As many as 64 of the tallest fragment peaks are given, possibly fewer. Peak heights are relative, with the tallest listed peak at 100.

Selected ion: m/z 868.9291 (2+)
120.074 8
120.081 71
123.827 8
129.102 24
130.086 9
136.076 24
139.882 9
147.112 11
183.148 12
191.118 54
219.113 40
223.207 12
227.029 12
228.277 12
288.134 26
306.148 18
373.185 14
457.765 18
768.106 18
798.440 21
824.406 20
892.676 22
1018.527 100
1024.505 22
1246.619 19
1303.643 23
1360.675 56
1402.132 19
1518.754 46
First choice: AFSAGGDIGYFYDLIK, high, 99%
Molecular formula: C83H117N17O24
Error: -1.2 ppm
Explained intensity: 75%
Backbone bonds with an ion: 8 of 15
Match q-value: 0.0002
Organism: Anaerostipes caccae
Neutral mass: 1735.844 Da
Order not shown by the fragments: A1-F2, D7-I8, G9-Y10, F11-I15
Annotated peaks:
1018.527: y8
120.081: immonium F
1360.675: y12
191.118: a2
1518.754: y14
219.113: b2
288.134: b3-H2O
129.102: y1-H2O
136.076: immonium Y
1303.643: y11
798.440: y6
824.406: y15-H2O 2+
1246.619: y10
306.148: b3
147.112: y1
130.086: y1-NH3

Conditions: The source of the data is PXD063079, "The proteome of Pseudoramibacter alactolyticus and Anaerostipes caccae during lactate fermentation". Species in the dataset: Anaerostipes caccae and Pseudoramibacter alactolyticus. Sample conditions: material: cells; time: mid-exponential phase. Digestion was done with trypsin. Acquisition details: instrument Q Exactive, fragmentation HCD.